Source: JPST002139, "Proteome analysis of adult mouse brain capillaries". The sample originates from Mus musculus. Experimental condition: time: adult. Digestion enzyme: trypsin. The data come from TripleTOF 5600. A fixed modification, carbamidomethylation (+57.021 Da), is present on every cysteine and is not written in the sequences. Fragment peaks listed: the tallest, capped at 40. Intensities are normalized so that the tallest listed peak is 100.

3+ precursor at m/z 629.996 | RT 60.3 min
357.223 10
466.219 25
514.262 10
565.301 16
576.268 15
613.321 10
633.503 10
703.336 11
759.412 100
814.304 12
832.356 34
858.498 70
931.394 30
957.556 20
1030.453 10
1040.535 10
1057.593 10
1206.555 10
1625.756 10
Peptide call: M(+15.99)QINAEEVVVGDLVEVK
Est. probability: 90%
Modifications: oxidation on M1 | Molecular formula: C81H138N20O29S | Cleavages seen: 4 of 16 | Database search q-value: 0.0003 | Protein match: Sodium/potassium-transporting ATPase subunit alpha-2 (Atp1a2, Q6PIE5) | Position in protein: 176-192 | Organism: Mus musculus
Annotated peaks: 759.412 y7, 832.356 b7, 858.498 y8, 957.556 y9, 1625.756 b15-NH3